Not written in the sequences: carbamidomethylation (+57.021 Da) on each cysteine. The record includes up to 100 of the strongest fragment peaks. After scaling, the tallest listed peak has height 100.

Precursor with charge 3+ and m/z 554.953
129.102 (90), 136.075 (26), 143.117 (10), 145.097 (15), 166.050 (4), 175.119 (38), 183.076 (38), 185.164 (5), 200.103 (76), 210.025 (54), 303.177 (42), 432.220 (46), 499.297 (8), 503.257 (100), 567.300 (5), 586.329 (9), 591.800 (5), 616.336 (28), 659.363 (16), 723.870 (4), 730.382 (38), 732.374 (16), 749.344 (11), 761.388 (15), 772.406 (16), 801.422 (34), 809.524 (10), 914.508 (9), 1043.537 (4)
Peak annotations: 175.119 is y1 +R | 303.177 is y2 +Q | 432.220 is y3 +E | 503.257 is y4 +A | 616.336 is y5 +L | 730.382 is y6 +N | 801.422 is y7 +A | 914.508 is y8 +I | 1043.537 is y9 +E | 586.329 is y10 2+ +K | 732.374 is y12 2+ +YE | 200.103 is b2 +AQ | 749.344 is b6 | 723.870 is y12-NH3 2+ | 183.076 is b2-NH3 | 136.075 is Y immonium
Sequence: AQYEKEIANLAEQR
Est. probability: 0.99
Modified residues: none
Chemical formula: C71H115N21O25
Theoretical neutral mass: 1661.8373 Da
Bonds covered: 11 of 13
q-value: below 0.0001
From protein: Periplasmic chaperone PpiD (PP_2304, Q88KI6)
Protein's organism: Pseudomonas putida
Neutral mass: 1661.837 Da

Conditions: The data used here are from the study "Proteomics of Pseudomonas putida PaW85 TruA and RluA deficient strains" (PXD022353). Source organism: Pseudomonas putida KT2440. Conditions of this sample: strain: PaW85 (KT2440 isogenic); material: whole cells; genotype: truA deletion; medium: M9 glucose + casamino acids; time: mid-log phase. Proteins were subjected to digestion with trypsin. Instrument used: LTQ Orbitrap XL.